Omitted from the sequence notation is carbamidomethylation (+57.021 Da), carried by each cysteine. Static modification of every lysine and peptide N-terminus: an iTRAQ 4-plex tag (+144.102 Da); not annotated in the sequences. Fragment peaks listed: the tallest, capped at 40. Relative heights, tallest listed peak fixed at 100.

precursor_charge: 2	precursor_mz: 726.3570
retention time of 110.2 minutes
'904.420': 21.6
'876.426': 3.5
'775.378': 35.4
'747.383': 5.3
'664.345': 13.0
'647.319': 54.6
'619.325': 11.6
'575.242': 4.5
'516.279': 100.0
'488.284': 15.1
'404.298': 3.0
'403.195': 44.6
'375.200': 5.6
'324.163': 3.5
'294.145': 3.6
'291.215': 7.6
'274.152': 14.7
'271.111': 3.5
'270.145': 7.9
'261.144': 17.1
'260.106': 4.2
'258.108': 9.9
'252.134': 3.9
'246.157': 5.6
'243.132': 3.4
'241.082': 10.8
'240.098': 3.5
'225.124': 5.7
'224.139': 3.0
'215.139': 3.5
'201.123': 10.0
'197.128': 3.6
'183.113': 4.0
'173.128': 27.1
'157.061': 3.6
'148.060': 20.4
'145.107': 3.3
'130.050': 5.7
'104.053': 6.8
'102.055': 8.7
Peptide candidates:
- EELMQELSSLE (99%)
PTMs: only the fixed ones
Chemical formula: C58[13C]3H102N13[15N]O24S
Theoretical neutral mass: 1450.6983 Da
Precursor mass error: +0.8 ppm
Explained intensity: 84%
Backbone bonds with an ion: 8 of 10
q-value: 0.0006
Taxon: Homo sapiens
Order not fixed by the main ion series: L7-S9
What each peak is:
y1	148.06
y2	261.14
b1	274.15
b2	403.20
b3	516.28
b4	647.32
b5	775.38
b6	904.42
y1-H2O	130.05
y2-H2O	243.13
a1	246.16
a2	375.20
a3	488.28
a4	619.33
a5	747.38
a6	876.43
int(LS-CO)	173.13
int(LS-H2O)	183.11
int(LS)	201.12
int(QE-H2O)	240.10
int(QE)	258.11
int(MQ)	260.11
E immonium	102.06
M immonium	104.05

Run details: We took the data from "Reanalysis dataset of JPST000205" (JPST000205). Source organism: Homo sapiens. Sample details: strain: HCT116; material: cells; health: colorectal cancer; itraq mix: metastatic clone (116, 117) vs non-metastatic parent clone (114, 115). Enzyme: trypsin. The measurements were made on LTQ Orbitrap Velos.